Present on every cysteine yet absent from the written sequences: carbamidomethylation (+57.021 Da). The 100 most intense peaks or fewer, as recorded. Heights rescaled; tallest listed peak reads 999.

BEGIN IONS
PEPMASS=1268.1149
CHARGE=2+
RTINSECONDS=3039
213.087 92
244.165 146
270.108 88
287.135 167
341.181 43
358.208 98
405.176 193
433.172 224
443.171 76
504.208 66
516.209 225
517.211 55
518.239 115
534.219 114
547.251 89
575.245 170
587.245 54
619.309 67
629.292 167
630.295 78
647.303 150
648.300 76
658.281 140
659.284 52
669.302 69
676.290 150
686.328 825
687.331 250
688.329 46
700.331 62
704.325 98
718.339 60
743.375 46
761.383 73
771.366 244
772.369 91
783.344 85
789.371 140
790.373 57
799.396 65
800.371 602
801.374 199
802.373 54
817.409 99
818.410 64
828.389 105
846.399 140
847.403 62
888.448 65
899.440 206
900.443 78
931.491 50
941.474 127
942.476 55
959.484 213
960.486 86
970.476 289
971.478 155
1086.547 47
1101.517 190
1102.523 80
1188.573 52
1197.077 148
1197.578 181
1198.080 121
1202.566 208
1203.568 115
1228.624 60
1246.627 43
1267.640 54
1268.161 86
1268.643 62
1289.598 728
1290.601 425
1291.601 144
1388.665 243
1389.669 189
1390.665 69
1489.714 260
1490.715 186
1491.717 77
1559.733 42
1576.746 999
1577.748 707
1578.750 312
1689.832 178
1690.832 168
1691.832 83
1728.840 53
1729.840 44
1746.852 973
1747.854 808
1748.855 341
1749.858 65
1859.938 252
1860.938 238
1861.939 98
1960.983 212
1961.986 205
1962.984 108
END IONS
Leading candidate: AAPDGYTIGISTVSTMAVNPACNPK
Match confidence: confident
PTMs: only the fixed ones
Mass error: +0.3 ppm
Matched intensity: 89%
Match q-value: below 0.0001
Species: Cupriavidus necator
Observed mass: 2534.215 Da
Residues the ladder does not order: P3-Y6, P20-A21, P24-K25
Peak identities:
1576.75: y(15)+
1746.85: y(17)+
686.33: y(6)+
1747.85: y(17)+ iso1
1289.60: y(12)+
1577.75: y(15)+ iso1
800.37: y(7)+
1290.60: y(12)+ iso1
1748.86: y(17)+ iso2
1578.75: y(15)+ iso2
970.48: y(9)+
1489.71: y(14)+
1859.94: y(18)+
687.33: y(6)+ iso1
771.37: b(8)-H2O+
1388.67: y(13)+
1860.94: y(18)+ iso1
433.17: int. PDGY
959.48: b(10)+
1960.98: y(19)+
1202.57: y(11)+
899.44: y(8)+
1961.99: y(19)+ iso1
801.37: y(7)+ iso1
1101.52: y(10)+
1389.67: y(13)+ iso1
1490.72: y(14)+ iso1
1197.58: y(23)++ iso1
1689.83: y(16)+
575.25: b(6)+
1690.83: y(16)+ iso1
971.48: y(9)+ iso1
647.30: int. PDGYTI
676.29: b(7)+
1197.08: y(23)++
244.17: y(2)+
1291.60: y(12)+ iso2
658.28: b(7)-H2O+
846.40: b(9)+
789.37: b(8)+
941.47: b(10)-H2O+
1198.08: y(23)++ iso2
518.24: y(4)+
1203.57: y(11)+ iso1
534.22: int. PDGYT
1962.98: y(19)+ iso2
828.39: b(9)-H2O+
1861.94: y(18)+ iso2
358.21: y(3)+
213.09: int. PD
772.37: b(8)-H2O+ iso1
547.25: a(6)+
270.11: int. PDG
960.49: b(10)+ iso1
783.34: y(7)-NH3+
1691.83: y(16)+ iso2
1102.52: y(10)+ iso1
900.44: y(8)+ iso1
1491.72: y(14)+ iso2
648.30: a(7)+
443.17: int. NPAC
761.38: a(8)+
1390.67: y(13)+ iso2
669.30: y(6)-NH3+
1749.86: y(17)+ iso3
818.41: a(9)+
847.40: b(9)+ iso1
1228.62: b(13)-H2O+
790.37: b(8)+ iso1
942.48: b(10)-H2O+ iso1
802.37: y(7)+ iso2
1728.84: y(17)-H2O+
659.28: b(7)-H2O+ iso1
1188.57: y(23)-NH3++
931.49: a(10)+
688.33: y(6)+ iso2
1729.84: y(17)-H2O+ iso1
341.18: y(3)-NH3+
1246.63: b(13)+

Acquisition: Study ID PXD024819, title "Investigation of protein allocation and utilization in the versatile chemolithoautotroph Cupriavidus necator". Sample origin: Cupriavidus necator H16. Sample conditions: strain: H16 (DSM 428); genome: GCA_000009285.2; material: whole cells; setting: chemostat steady state; medium: minimal medium, ammonium limitation (fructose carbon source); dilution rate: 0.20 per hour. Enzyme: trypsin. Data were collected with HCD fragmentation on Q Exactive HF.